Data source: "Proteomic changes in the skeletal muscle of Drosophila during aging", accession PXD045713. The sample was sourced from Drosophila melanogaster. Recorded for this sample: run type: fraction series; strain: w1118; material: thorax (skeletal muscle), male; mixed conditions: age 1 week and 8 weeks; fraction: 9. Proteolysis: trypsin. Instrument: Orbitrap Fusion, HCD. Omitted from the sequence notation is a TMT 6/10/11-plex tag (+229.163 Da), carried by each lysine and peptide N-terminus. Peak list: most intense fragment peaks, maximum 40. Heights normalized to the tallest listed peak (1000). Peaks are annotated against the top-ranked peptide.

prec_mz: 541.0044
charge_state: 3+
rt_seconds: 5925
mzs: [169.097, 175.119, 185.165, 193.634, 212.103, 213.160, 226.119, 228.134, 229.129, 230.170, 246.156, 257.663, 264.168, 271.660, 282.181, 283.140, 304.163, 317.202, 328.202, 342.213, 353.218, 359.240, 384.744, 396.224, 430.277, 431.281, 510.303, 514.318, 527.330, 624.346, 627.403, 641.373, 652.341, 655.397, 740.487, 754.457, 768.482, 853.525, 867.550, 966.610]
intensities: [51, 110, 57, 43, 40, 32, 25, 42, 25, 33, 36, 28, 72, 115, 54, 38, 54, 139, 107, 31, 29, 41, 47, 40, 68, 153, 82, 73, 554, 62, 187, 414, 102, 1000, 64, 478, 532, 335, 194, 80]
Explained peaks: 169.097 -> int PA; 175.119 -> y1; 185.165 -> int LV-CO; 212.103 -> int NP; 213.160 -> int LV; 226.119 -> int PQ; 228.134 -> int IN; 229.129 -> y2-NH3; 230.170 -> tag ion; 246.156 -> y2; 264.168 -> y5^2+; 282.181 -> int PAL; 283.140 -> int NPA; 317.202 -> b1; 342.213 -> y3-NH3; 353.218 -> int PALA; 359.240 -> y3; 396.224 -> int INPA; 430.277 -> y4; 510.303 -> y5-NH3; 514.318 -> a3; 527.330 -> y5; 624.346 -> y6-NH3; 627.403 -> a4; 641.373 -> y6; 655.397 -> b4; 740.487 -> a5; 754.457 -> y7; 768.482 -> b5; 853.525 -> y8; 867.550 -> b6; 966.610 -> y9
Assignment: SPQLLVINPALAR
Match confidence: almost certain, 99%
PTMs: only the fixed ones
Chemical formula: C71[13C]4H130N19[15N]O19
Mass error: -0.7 ppm
Backbone bonds with an ion: 10 of 12
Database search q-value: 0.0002
Taxon: Drosophila melanogaster
Observed mass: 1619.991 Da
Order taken from the database: P2-L4